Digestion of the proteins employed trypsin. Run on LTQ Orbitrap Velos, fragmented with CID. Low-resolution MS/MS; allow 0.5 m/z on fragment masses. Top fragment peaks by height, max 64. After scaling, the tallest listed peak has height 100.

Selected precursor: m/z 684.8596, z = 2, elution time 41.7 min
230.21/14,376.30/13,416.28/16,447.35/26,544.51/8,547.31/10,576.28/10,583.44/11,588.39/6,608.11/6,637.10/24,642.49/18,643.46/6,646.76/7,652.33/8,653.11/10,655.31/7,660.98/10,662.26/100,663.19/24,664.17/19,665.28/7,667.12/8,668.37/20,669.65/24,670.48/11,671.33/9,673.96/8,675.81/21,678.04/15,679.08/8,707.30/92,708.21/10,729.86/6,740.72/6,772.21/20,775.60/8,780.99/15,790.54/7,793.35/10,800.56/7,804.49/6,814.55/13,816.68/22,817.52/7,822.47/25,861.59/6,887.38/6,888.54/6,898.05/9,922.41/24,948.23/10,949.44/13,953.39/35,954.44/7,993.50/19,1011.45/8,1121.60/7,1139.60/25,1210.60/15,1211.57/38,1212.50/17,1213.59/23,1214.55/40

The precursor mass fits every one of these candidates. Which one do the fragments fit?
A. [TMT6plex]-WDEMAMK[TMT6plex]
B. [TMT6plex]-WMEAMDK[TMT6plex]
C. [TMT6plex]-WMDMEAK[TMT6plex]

Answer: C, [TMT6plex]-WMDMEAK[TMT6plex]. Totals of matched b and y ions: 4 for A, 6 for B and 12 for C.

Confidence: 0.99
Labelled peaks:
| m/z | ion |
|---|---|
| 662.26 | b3 |
| 707.30 | y4 |
| 953.39 | y6 |
| 447.35 | y2 |
| 822.47 | y5 |
| 922.41 | b5 |
| 663.19 | b3 M+1 |
| 675.81 | parent-18^2 |
| 993.50 | b6 |
| 416.28 | b1 |
| 376.30 | y1 |
| 576.28 | y3 |
| 793.35 | b4 |
| 708.21 | y4 M+1 |
| 547.31 | b2 |
| 954.44 | y6 M+1 |
| 804.49 | y5-18 |